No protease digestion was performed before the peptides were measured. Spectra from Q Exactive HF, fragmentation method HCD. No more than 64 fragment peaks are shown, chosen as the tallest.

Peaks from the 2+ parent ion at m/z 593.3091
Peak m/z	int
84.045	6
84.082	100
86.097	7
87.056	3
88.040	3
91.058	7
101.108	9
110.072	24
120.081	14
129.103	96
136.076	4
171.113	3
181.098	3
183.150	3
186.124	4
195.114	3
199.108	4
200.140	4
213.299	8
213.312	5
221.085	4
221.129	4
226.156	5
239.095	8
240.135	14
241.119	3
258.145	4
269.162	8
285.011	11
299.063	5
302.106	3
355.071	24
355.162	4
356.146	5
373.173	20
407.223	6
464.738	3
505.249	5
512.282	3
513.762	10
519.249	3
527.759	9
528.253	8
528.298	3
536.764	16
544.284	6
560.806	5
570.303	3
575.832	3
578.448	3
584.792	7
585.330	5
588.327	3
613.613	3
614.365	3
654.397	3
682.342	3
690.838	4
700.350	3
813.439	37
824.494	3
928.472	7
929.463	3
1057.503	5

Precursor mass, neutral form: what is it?
1184.604 Da, i.e. (m/z − 1.00728) × 2.

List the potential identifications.
KEDPQRYHL
Estimated probability: 0.99
Close rivals: none

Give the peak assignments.
84.05 (imm E-H2O) | 84.08 (imm K-NH3) | 86.10 (imm L/I) | 88.04 (imm D) | 101.11 (a1+) | 110.07 (imm H) | 136.08 (imm Y) | 240.14 (b2-H2O+) | 241.12 (b2-NH3+) | 258.15 (b2+) | 269.16 (y2+) | 355.16 (b3-H2O+) | 356.15 (b3-NH3+) | 373.17 (b3+) | 407.22 (y6++) | 464.74 (y7++) | 519.25 (b8-NH3++) | 527.76 (b8++) | 584.79 (parent-NH3++) | 588.33 (y4+) | 682.34 (PQRYH internal) | 813.44 (y6+) | 928.47 (y7+) | 1057.50 (y8+)

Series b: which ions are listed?
b2, b3 and b8.

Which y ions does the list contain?
y2, y4, y6, y7 and y8.

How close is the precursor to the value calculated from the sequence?
The m/z should be 593.3042 in theory, so the error is +8.3 ppm.